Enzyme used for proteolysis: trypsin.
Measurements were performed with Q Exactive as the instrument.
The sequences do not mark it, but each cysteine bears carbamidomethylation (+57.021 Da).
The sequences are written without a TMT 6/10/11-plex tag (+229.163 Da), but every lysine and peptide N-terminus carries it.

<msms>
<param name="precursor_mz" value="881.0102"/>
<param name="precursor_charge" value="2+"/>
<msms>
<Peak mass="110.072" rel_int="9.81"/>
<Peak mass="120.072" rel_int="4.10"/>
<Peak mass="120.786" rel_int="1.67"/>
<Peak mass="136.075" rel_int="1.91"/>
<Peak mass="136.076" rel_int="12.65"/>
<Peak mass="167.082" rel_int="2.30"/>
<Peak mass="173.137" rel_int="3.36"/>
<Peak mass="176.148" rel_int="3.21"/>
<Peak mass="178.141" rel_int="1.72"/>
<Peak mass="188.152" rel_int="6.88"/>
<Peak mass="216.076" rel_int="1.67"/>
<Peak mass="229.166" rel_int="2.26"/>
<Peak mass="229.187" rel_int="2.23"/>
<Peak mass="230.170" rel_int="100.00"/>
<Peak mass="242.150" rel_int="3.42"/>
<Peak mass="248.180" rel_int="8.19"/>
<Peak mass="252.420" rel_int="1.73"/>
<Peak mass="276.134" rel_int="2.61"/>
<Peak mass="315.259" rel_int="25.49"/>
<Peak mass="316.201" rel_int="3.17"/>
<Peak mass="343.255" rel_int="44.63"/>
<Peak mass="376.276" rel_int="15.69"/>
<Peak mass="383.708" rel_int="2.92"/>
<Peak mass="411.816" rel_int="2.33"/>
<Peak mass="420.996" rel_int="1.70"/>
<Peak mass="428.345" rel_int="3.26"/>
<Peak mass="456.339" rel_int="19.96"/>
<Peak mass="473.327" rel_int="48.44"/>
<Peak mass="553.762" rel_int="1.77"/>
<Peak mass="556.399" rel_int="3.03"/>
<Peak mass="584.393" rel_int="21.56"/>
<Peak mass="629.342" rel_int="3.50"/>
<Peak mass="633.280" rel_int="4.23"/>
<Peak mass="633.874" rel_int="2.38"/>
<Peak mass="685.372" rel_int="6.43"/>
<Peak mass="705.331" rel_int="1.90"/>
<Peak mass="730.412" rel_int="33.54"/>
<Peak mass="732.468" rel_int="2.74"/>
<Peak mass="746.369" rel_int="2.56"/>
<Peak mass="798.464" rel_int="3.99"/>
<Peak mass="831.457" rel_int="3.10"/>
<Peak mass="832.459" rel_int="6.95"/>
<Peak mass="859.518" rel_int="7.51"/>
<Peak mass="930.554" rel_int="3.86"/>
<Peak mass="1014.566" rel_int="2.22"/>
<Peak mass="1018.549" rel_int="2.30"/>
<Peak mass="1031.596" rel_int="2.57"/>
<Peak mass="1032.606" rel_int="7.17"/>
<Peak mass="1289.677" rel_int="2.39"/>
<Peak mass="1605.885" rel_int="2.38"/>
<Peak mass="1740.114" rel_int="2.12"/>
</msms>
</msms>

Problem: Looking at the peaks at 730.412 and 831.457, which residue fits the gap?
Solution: Gap of 101.045 observed, consistent with residue mass 101.048 for threonine (T).

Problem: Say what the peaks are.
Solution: 376.276 [y1]; 473.327 [y2]; 730.412 [y4]; 831.457 [y5]; 343.255 [b1]; 456.339 [b2]; 584.393 [b3]; 859.518 [b5]; 930.554 [b6]; 1031.596 [b7]; 1014.566 [b7-NH3]; 315.259 [a1]; 428.345 [a2]; 556.399 [a3]; 242.150 [internal IQ]; 276.134 [internal QF]; 230.170 [intact tag]

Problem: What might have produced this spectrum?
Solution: IIQFQATPCPK - 0.99

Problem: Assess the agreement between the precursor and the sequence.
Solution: We calculate m/z 881.0103, so the error is -0.1 ppm.

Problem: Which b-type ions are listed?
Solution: b1, b2, b3, b5, b6 and b7.